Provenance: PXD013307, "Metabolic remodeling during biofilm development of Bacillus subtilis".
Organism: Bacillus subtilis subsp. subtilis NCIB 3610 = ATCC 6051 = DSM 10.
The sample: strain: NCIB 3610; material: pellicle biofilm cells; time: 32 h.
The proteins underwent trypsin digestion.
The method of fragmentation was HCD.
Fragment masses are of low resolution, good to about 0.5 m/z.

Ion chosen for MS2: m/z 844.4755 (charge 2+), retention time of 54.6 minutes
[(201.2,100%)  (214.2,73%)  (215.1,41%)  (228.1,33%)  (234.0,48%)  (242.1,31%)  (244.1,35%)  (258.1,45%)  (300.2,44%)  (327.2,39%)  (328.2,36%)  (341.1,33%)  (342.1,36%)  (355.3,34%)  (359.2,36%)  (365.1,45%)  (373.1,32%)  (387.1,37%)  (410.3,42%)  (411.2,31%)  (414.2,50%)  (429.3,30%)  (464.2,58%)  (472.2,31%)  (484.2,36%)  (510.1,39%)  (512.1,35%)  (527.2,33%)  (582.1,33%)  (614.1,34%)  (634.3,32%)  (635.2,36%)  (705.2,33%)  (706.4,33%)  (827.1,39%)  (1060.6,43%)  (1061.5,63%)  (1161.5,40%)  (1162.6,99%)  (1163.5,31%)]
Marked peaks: 234.0 -> y2; 365.1 -> y3; 464.2 -> y4; 634.3 -> y6; 705.2 -> y7; 1060.6 -> y11; 1161.5 -> y12; 201.2 -> b2; 300.2 -> b3; 414.2 -> b4; 527.2 -> b5
Possible sequences:
  TVVNLTGNALAAVVMSK, 99%
Mods: none
Precursor error: +1.5 ppm
Share of listed intensity explained: 31%
Cleavages seen: 10 of 16
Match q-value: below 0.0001
Source protein: Proton/sodium-glutamate symport protein (gltT, O07605)
Species: Bacillus subtilis
Observed mass: 1686.936 Da
Residues whose order the peaks leave open: T1-V2, G7-L10, A12-V13, S16-K17